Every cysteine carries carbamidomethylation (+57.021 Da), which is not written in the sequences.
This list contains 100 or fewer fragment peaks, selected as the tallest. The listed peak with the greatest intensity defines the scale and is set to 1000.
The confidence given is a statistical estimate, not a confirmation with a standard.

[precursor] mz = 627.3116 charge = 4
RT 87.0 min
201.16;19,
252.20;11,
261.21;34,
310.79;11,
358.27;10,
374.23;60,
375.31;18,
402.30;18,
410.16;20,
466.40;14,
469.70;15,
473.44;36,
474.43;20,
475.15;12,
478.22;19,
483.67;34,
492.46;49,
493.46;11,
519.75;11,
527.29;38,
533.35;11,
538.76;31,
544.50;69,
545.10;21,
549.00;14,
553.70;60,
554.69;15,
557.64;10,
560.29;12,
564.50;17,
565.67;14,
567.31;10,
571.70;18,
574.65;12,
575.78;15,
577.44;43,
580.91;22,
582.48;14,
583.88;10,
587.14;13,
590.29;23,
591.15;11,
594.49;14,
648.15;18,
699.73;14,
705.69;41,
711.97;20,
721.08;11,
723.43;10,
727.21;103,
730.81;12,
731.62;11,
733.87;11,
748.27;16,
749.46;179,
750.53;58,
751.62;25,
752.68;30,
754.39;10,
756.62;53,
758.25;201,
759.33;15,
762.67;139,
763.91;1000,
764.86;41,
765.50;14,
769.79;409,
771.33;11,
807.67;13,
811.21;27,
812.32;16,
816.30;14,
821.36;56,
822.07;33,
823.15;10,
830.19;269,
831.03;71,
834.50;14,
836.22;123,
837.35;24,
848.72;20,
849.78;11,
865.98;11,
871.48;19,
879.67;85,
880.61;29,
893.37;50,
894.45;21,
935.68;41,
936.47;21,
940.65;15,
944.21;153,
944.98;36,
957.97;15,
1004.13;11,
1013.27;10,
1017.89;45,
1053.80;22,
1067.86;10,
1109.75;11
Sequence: SIQHQQNFNYHNFVEFVINK
Assignment confidence: high
Modified residues: none
Elemental formula: C115H164N32O32
Mass error: -0.7 ppm
Explained intensity: 35%
Backbone bonds with an ion: 9 of 19
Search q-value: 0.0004
Species: Mesomycoplasma hyopneumoniae
Observed mass: 2505.217 Da
Termini: one end was not made by the enzyme
Interpreted peaks: 261.21 is y2, 374.23 is y3, 375.31 is y3 M+1, 473.44 is y4, 492.46 is b8²⁺, 749.46 is y6, 750.53 is y6 M+1, 756.62 is b12²⁺, 762.67 is y12²⁺, 769.79 is y18³⁺, 830.19 is b13²⁺, 836.22 is y13²⁺ or b7, 879.67 is b14²⁺, 944.21 is b15²⁺

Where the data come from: The study's record names Mesomycoplasma hyopneumoniae 232 and Mycoplasma feriruminatoris. Conditions of this sample: strain: 232; material: cells; medium: Hayflick medium without glucose with 0.5% sodium pyruvate; time: 48 h growth. Peptides were generated by digestion with trypsin. Fragment spectra were generated by CID and measured on LTQ Orbitrap Velos. Fragment m/z values are accurate only to about 0.5.